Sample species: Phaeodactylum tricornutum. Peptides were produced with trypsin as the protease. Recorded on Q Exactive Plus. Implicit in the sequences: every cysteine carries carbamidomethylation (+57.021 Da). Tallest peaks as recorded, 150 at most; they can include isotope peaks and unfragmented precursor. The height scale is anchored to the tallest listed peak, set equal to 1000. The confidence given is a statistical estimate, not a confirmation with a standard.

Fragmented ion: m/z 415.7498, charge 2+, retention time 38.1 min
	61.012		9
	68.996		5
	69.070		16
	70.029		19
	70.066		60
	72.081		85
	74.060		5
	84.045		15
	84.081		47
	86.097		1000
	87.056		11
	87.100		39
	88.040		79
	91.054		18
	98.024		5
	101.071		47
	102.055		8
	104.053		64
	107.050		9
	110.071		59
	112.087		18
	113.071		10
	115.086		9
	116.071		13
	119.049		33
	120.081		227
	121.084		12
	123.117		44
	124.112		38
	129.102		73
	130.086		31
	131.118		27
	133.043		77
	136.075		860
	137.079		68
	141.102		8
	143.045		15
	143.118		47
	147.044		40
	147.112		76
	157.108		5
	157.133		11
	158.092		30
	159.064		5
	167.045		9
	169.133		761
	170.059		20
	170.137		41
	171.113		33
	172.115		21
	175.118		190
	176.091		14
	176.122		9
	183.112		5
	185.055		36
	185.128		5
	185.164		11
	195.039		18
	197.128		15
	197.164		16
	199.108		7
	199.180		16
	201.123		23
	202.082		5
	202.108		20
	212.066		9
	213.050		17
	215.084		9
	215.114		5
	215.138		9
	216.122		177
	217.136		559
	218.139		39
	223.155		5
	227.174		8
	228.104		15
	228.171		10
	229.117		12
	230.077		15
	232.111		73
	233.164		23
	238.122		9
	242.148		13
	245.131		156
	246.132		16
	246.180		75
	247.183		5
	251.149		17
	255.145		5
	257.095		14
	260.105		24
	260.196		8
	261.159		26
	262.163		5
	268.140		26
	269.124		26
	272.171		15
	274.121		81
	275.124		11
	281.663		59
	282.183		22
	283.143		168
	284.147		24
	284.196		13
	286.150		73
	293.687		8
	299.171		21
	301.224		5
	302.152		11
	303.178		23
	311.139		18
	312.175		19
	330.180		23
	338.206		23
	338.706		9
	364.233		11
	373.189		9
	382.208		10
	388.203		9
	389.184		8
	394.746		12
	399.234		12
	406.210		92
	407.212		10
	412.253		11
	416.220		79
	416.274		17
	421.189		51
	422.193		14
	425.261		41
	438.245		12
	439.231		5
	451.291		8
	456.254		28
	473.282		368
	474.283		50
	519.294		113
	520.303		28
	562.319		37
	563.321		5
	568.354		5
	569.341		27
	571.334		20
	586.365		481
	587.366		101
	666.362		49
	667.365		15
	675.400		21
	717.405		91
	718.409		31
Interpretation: LMIGLQR (99%)
Mods: none
Formula: C36H67N11O9S
Monoisotopic mass: 829.4844 Da
Error: +0.8 ppm
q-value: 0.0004
Source protein: Myo-inositol 2-dehydrogenase putative (PHATR_3639, B5Y3B2)
Protein positions: 127-133
Protein's organism: Phaeodactylum tricornutum
Observed mass: 829.485 Da
Order taken from the database: G4-L5
Fragment assignments: 84.045: immonium Q-NH3, 86.097: immonium L/I, 87.100: immonium L/I isotope, 101.071: immonium Q, 104.053: immonium M, 112.087: immonium R-NH3, 143.118: int IG-CO, 157.108: y1-H2O, 158.092: y1-NH3, 171.113: int IG, 175.118: y1, 176.122: y1 isotope, 217.136: a2, 218.139: a2 isotope, 242.148: int LQ, 245.131: b2, 246.132: b2 isotope, 284.196: int IGL, 286.150: y2-NH3, 293.687: y5²⁺, 299.171: int GLQ, 302.152: int MIG, 303.178: y2, 399.234: y3-NH3, 412.253: int IGLQ, 456.254: y4-NH3, 473.282: y4, 474.283: y4 isotope, 569.341: y5-NH3, 586.365: y5, 587.366: y5 isotope, 717.405: y6, 718.409: y6 isotope